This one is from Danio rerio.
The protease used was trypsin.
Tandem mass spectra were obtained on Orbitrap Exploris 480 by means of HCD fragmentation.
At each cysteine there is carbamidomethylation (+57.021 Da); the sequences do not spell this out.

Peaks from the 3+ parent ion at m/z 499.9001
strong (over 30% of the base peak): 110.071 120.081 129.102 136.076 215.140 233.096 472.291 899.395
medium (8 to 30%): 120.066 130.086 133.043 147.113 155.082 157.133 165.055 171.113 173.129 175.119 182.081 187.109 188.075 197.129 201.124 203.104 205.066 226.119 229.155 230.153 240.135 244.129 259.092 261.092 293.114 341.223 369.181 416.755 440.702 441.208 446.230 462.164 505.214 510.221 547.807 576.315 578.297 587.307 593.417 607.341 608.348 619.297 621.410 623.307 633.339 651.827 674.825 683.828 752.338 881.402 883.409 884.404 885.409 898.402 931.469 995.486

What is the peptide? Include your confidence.
MEEIDKEISEM[+15.9949]K 99%

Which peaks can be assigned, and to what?
y1 at 147.113; y4 at 510.221; y5 at 623.307; y6 at 752.338; y8 at 995.486; y10^2 at 619.297; y11^2 at 683.828; b2 at 261.092; y1-H2O at 129.102; y1-NH3 at 130.086; y2-CH4SO at 230.153; y8-CH4SO at 931.469; y10-CH4SO^2 at 587.307; y11-CH4SO^2 at 651.827; y11-H2O^2 at 674.825; a2 at 233.096

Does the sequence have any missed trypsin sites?
1; cleavage was missed after K6.